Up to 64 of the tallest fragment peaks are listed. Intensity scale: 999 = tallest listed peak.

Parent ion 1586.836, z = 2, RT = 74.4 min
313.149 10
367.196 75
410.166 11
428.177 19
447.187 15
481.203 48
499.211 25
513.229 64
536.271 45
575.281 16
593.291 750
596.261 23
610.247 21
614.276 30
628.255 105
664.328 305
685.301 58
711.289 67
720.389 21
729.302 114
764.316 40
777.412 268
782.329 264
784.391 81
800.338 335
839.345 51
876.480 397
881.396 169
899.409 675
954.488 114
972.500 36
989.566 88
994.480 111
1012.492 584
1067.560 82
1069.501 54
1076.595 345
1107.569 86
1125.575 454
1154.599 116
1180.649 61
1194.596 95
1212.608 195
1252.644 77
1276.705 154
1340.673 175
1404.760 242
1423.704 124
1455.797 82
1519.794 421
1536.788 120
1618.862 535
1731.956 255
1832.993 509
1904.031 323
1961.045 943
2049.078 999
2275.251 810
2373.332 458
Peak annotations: 1961.05 = y18, 593.29 = y4, 899.41 = b9, 1012.49 = b10, 1618.86 = y14, 1832.99 = y16, 2373.33 = y22, 1125.58 = b11, 1519.79 = y13, 876.48 = y7, 1076.60 = y9, 800.34 = b8, 1904.03 = y17, 664.33 = y5, 777.41 = y6, 782.33 = b8-H2O, 1731.96 = y15, 1404.76 = y12, 1212.61 = b12, 1340.67 = b14, 881.40 = b9-H2O, 1276.71 = y11, 1423.70 = b15-H2O, 1536.79 = b16-H2O, 729.30 = b7, 994.48 = b10-H2O, 628.26 = b6, 1194.60 = b12-H2O, 989.57 = y8, 1107.57 = b11-H2O, 367.20 = y2, 711.29 = b7-H2O, 513.23 = PQSAE internal, 481.20 = b5-H2O, 614.28 = PQSAET internal, 499.21 = b5, 610.25 = b6-H2O, 428.18 = b4, 575.28 = y4-H2O, 410.17 = b4-H2O, 313.15 = a3
Likeliest peptide: DPQSAETAVLLSGATIVDQSISIVLAPEYK[+57.0215]
Confidence in the match: tentative, 60%
Not ruled out: DPQSAETAVLLSGATIVDQSISIVLAPE[+57.0215]YK - doubtful, 10%; something else - doubtful, 30%

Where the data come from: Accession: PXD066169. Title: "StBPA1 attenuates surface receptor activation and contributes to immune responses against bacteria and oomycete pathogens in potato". The biological material was derived from Solanum tuberosum. Sample conditions: material: recombinant protein (GST-StBPA) in vitro kinase reaction; treatment: MBP-StBAK1 kinase domain. Protein digestion was performed with trypsin. Tandem mass spectra were obtained on Q Exactive.